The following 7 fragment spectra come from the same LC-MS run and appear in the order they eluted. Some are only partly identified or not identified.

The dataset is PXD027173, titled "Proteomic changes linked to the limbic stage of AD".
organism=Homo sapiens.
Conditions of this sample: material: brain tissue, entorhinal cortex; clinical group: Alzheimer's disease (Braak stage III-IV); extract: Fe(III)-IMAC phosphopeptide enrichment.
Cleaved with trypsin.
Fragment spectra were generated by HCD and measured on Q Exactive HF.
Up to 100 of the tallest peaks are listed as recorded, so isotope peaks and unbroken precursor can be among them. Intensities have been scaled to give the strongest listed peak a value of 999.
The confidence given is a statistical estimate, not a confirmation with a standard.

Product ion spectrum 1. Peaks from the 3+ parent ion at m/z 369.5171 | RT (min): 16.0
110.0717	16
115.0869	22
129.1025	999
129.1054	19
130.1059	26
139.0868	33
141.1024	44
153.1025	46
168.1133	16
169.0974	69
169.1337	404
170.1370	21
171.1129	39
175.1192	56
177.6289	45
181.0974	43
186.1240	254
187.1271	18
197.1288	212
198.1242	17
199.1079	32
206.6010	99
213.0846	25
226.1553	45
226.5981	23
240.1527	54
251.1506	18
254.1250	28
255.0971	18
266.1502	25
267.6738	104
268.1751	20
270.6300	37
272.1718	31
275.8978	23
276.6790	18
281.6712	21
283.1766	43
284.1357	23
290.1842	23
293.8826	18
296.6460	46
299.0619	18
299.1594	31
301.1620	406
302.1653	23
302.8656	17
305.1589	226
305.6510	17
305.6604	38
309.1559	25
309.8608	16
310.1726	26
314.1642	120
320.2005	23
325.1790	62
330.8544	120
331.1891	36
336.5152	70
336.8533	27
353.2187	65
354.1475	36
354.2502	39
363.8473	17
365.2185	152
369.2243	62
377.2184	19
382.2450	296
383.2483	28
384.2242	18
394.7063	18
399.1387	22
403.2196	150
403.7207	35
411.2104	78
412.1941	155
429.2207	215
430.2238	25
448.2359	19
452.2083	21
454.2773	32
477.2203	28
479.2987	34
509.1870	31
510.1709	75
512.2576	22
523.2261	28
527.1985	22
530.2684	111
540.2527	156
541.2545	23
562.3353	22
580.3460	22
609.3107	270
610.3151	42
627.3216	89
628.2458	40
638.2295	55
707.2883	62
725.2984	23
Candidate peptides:
1) GKPVPTQGS[+79.9663]R - 99%
Theoretical neutral mass: 1105.5281 Da
Matched intensity: 35%
Protein: 2',3'-cyclic-nucleotide 3'-phosphodiesterase (CNP, P09543)
Stretches of unproven order: G1-K2, G8-S9
Annotation: {"301.1620": "y3-H3PO4", "382.2450": "b4", "186.1240": "b2", "429.2207": "y4-H3PO4", "365.2185": "b4-NH3", "314.1642": "y6-H3PO4++", "530.2684": "y5-H3PO4", "627.3216": "y6-H3PO4", "510.1709": "y4-NH3", "169.0974": "b2-NH3", "707.2883": "y6-H2O", "175.1192": "y1", "240.1527": "b5++", "283.1766": "b3", "628.2458": "y5", "354.2502": "a4", "354.1475": "y6-H2O++", "479.2987": "b5", "509.1870": "y4-H2O", "383.2483": "b4 M+1", "266.1502": "b3-NH3", "430.2238": "y4-H3PO4 M+1", "302.1653": "y3-H3PO4 M+1", "725.2984": "y6", "562.3353": "b6-H2O", "527.1985": "y4", "399.1387": "y3", "580.3460": "b6", "281.6712": "b6-H2O++", "452.2083": "y8-H2O++", "255.0971": "y4-H2O++", "187.1271": "b2 M+1", "168.1133": "b2-H2O"}

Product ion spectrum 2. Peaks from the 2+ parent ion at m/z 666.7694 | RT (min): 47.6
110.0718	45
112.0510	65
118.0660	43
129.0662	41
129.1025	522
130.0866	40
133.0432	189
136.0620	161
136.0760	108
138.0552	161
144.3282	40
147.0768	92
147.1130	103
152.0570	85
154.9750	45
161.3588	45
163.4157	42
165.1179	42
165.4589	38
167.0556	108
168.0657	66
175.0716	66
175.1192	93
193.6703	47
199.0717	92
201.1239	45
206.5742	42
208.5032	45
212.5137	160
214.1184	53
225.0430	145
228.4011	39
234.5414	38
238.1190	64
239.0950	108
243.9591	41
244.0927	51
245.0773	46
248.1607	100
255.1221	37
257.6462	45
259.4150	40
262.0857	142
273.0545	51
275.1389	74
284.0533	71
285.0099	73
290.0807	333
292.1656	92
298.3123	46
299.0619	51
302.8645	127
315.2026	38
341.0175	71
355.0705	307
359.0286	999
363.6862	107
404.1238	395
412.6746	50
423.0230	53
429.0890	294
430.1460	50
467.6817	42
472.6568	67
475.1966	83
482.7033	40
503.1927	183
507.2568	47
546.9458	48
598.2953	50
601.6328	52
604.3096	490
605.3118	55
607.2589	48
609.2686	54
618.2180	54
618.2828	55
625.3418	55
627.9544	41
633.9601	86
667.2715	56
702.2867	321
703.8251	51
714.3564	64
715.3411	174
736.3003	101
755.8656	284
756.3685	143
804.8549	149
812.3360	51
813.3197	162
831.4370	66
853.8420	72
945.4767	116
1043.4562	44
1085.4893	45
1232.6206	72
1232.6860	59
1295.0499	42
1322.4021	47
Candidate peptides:
1) C[+57.0215]ENVQPS[+79.9663]GSFK - 65%
2) C[+57.0215]ENVQPSGS[+79.9663]FK - 35%
The fragments leave the site open.
Protein: Serine dehydratase-like (SDSL, Q96GA7)
Annotation, assuming the first: {"129.1025": "y1-H2O", "604.3096": "y6-H3PO4", "404.1238": "b3", "290.0807": "b2", "702.2867": "y6", "133.0432": "a1", "503.1927": "b4", "813.3197": "y7-NH3", "262.0857": "a2", "945.4767": "y9-H3PO4", "147.1130": "y1", "475.1966": "a4", "831.4370": "y8-H3PO4", "605.3118": "y6-H3PO4 M+1", "812.3360": "y7-H2O", "507.2568": "y5-H3PO4", "1043.4562": "y9", "130.0866": "y1-NH3"}

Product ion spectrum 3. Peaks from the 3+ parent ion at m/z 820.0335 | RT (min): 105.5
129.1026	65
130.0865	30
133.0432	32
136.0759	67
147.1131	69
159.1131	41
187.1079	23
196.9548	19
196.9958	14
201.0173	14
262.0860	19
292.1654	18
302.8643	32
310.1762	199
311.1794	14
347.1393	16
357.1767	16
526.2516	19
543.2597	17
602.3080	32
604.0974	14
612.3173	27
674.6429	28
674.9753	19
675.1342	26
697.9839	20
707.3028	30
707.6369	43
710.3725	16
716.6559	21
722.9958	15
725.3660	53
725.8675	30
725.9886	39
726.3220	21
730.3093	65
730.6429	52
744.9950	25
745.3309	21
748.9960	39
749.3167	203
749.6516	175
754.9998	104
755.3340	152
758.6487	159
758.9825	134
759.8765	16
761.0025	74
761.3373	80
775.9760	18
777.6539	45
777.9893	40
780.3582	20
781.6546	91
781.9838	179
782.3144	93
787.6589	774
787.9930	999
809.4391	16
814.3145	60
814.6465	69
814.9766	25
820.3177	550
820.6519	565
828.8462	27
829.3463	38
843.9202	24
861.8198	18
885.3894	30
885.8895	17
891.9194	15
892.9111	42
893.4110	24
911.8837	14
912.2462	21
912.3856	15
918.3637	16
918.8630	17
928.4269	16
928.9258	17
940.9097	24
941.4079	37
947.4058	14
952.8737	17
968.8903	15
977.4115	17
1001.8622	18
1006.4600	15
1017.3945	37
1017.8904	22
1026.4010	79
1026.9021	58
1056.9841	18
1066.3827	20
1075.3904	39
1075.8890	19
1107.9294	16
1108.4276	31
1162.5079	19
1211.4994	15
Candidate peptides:
1) SVC[+57.0215]TLQITDTTGS[+79.9663]HQFPAMQR - 40%
2) SVC[+57.0215]TLQIT[+79.9663]DTTGSHQFPAMQR - 15%
3) SVC[+57.0215]TLQITDT[+79.9663]TGSHQFPAMQR - 15%
4) SVC[+57.0215]TLQITDTT[+79.9663]GSHQFPAMQR - 15%
The fragments leave the site open.
Protein: GTP-binding protein Di-Ras1 (DIRAS1, O95057)
Annotation, assuming the first: {"159.1131": "a2", "829.3463": "y14++ M+1", "941.4079": "y16-NH3++ M+1", "602.3080": "y5", "133.0432": "immonium C(cam)", "885.3894": "y15++", "828.8462": "y14++", "940.9097": "y16-NH3++", "187.1079": "b2", "885.8895": "y15++ M+1", "543.2597": "b5-H2O", "347.1393": "b3"}

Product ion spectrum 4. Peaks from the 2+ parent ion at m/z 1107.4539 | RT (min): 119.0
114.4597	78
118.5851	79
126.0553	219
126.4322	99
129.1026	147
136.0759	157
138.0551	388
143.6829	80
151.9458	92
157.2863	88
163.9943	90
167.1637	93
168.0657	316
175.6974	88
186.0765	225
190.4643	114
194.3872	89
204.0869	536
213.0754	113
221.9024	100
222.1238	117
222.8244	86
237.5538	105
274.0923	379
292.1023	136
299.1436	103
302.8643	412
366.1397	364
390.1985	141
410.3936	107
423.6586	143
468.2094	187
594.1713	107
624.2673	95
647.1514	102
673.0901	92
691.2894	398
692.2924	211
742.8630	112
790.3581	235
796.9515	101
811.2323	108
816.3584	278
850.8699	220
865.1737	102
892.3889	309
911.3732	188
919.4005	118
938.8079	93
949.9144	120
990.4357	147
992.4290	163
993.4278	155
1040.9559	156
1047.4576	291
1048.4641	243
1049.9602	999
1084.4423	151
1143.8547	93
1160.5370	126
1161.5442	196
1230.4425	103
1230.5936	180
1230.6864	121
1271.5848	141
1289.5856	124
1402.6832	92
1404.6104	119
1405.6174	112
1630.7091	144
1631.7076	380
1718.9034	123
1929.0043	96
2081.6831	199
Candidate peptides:
1) DSLTS[+79.9663]PEDELGAEVGDEAGDK - 45%
2) DSLT[+79.9663]SPEDELGAEVGDEAGDK - 35%
3) DS[+79.9663]LTSPEDELGAEVGDEAGDK - 15%
The fragments leave the site open.
Protein: Protein FAM171A2 (FAM171A2, A8MVW0)
Annotation, assuming the first: {"691.2894": "y7", "1047.4576": "y11", "1048.4641": "y11 M+1", "790.3581": "y8", "692.2924": "y7 M+1", "129.1026": "y1-H2O", "990.4357": "y10", "1630.7091": "y16", "1271.5848": "y13-H2O", "390.1985": "y4", "1160.5370": "y12", "1289.5856": "y13", "1404.6104": "y14", "919.4005": "y9", "1405.6174": "y14 M+1"}

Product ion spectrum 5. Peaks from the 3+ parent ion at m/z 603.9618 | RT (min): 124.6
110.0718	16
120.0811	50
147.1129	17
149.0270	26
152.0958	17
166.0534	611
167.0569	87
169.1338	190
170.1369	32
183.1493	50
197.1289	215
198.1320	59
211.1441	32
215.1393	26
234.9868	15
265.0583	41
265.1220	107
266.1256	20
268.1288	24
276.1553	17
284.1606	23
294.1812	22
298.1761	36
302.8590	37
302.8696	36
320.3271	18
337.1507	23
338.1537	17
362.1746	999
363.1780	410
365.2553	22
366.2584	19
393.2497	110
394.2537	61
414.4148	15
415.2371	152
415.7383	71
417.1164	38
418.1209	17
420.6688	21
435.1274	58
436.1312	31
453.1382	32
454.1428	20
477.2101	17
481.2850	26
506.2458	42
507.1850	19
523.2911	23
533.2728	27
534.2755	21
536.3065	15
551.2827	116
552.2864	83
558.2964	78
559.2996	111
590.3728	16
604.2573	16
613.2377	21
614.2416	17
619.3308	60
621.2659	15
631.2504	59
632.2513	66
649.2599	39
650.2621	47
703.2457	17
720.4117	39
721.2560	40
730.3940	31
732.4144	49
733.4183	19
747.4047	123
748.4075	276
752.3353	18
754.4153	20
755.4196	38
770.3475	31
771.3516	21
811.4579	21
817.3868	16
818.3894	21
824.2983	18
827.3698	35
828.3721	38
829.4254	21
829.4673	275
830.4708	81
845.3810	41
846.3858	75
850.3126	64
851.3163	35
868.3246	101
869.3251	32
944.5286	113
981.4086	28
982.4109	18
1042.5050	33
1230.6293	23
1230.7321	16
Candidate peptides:
1) LSHS[+79.9663]DTFIPLLTEEK - 65%
2) LS[+79.9663]HSDTFIPLLTEEK - 30%
3) LSHSDT[+79.9663]FIPLLTEEK - 5%
The fragments leave the site open.
Protein: Voltage-gated potassium channel regulatory subunit KCNF1 (KCNF1, Q9H3M0)
Annotation, assuming the first: {"829.4673": "y7", "415.2371": "y7++", "868.3246": "b7", "830.4708": "y7 M+1", "415.7383": "y7++ M+1", "850.3126": "b7-H2O", "619.3308": "y5", "120.0811": "immonium F", "732.4144": "y6", "506.2458": "y4", "721.2560": "b6", "851.3163": "b7-H2O M+1", "869.3251": "b7 M+1", "770.3475": "b7-H3PO4", "981.4086": "b8", "771.3516": "b7-H3PO4 M+1", "811.4579": "y7-H2O", "733.4183": "y6 M+1", "982.4109": "b8 M+1", "703.2457": "b6-H2O", "276.1553": "y2", "147.1129": "y1", "110.0718": "immonium H", "536.3065": "y9-H2O++"}

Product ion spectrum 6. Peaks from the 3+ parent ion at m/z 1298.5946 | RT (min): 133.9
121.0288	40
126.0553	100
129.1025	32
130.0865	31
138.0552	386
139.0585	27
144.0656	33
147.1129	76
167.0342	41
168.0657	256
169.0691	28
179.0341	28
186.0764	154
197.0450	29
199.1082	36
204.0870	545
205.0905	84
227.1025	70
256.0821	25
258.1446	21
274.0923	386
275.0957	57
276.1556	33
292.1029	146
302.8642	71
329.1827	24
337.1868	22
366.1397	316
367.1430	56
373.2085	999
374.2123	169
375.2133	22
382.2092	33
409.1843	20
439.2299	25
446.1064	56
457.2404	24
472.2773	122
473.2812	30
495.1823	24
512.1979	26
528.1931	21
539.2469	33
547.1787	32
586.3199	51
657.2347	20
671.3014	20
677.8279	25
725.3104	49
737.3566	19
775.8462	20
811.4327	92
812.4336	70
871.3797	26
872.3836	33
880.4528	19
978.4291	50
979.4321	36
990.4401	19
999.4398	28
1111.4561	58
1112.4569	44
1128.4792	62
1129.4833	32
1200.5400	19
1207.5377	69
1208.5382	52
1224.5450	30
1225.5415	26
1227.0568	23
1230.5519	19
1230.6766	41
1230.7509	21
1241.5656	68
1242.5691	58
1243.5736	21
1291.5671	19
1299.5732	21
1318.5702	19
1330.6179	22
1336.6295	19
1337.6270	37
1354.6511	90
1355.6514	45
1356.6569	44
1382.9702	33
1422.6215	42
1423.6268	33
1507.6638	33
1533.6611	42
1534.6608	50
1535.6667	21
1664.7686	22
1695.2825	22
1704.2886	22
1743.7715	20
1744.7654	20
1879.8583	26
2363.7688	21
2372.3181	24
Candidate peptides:
1) QQGLEDAEQELLSDDASSVSQIQSQTQS[+79.9663]PQNVPEK - 99%
Theoretical neutral mass: 3892.7488 Da
Matched intensity: 46%
Protein: Gamma-adducin (ADD3, Q9UEY8)
Stretches of unproven order: Q1-D6, A7-E8, D14-I22, S24-Q25, T26-Q27, P29-Q30
Annotation: {"373.2085": "y3", "374.2123": "y3 M+1", "472.2773": "y4", "811.4327": "y7", "1354.6511": "b12", "147.1129": "y1", "812.4336": "y7 M+1", "1207.5377": "y10", "1241.5656": "b11", "1128.4792": "b10", "1242.5691": "b11 M+1", "1111.4561": "b10-NH3", "1208.5382": "y10 M+1", "586.3199": "y5", "978.4291": "y8", "1534.6608": "y13-NH3 M+1", "725.3104": "b7-NH3", "1355.6514": "b12 M+1", "1112.4569": "b10-NH3 M+1", "1356.6569": "b12 M+2", "1422.6215": "y12", "1533.6611": "y13-NH3", "1337.6270": "b12-NH3", "979.4321": "y8 M+1", "1423.6268": "y12 M+1", "539.2469": "b5-NH3", "276.1556": "y2", "1129.4833": "b10 M+1", "129.1025": "y1-H2O", "130.0865": "y1-NH3", "473.2812": "y4 M+1", "1224.5450": "b11-NH3", "999.4398": "b9", "871.3797": "b8", "1225.5415": "b11-NH3 M+1", "439.2299": "int. PQNV", "457.2404": "int. SQIQ", "329.1827": "int. SQI", "1227.0568": "y22++", "375.2133": "y3 M+2", "1243.5736": "b11 M+2", "258.1446": "y2-H2O", "1535.6667": "y13-NH3 M+2", "775.8462": "y13++", "671.3014": "b6", "1318.5702": "y11-NH3", "880.4528": "y8-H3PO4", "1336.6295": "b12-H2O"}

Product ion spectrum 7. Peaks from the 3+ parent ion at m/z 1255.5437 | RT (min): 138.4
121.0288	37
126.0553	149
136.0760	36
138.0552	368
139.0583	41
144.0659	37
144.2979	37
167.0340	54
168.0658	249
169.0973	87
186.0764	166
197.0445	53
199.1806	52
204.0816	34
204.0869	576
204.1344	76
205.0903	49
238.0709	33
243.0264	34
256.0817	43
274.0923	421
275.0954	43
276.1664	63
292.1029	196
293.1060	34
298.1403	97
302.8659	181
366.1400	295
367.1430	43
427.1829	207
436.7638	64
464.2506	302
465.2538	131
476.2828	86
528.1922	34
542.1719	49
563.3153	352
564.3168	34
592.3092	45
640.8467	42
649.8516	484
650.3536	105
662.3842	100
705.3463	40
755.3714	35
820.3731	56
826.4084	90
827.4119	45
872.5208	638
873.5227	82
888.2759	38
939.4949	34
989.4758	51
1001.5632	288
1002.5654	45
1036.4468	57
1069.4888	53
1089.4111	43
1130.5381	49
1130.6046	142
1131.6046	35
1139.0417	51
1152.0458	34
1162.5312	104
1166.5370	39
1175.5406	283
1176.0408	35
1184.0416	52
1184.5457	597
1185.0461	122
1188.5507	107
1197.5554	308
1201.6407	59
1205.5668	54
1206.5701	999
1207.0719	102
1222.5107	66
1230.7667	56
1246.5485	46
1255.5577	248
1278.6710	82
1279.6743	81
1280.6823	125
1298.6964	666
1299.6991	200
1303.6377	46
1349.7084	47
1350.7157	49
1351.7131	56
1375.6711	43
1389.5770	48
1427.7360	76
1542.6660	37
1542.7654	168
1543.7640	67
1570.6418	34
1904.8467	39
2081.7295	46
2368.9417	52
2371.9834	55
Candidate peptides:
1) LISDFEDTDGEGGAYT[+79.9663]DNELDEPAEEPLVSSITR - 98%
Theoretical neutral mass: 3763.6150 Da
Matched intensity: 37%
Protein: Tight junction protein 2 (TJP2, Q9UDY2)
Stretches of unproven order: L1-E6, T8-D9, G10-E11, G12-Y15, T16-L20, P27-L28, S31-I32, T33-R34
Annotation: {"1298.6964": "y12", "872.5208": "y8", "649.8516": "y12++", "563.3153": "y5", "1001.5632": "y9", "427.1829": "int. EPAE", "1299.6991": "y12 M+1", "1542.7654": "y14", "1130.6046": "y10", "1280.6823": "y12-H2O", "650.3536": "y12++ M+1", "662.3842": "y6", "298.1403": "int. EPA", "476.2828": "y4", "873.5227": "y8 M+1", "1427.7360": "y13", "1543.7640": "y14 M+1", "1222.5107": "b11", "436.7638": "y8++", "276.1664": "y2", "1201.6407": "y11", "1036.4468": "b9", "820.3731": "b7", "199.1806": "a2", "2368.9417": "b22-H3PO4", "1130.5381": "y20-H3PO4++", "1389.5770": "b14-H2O", "1002.5654": "y9 M+1", "640.8467": "y12-H2O++", "705.3463": "b6", "1542.6660": "a15", "136.0760": "immonium Y", "1131.6046": "y10 M+1", "1570.6418": "b15", "564.3168": "y5 M+1"}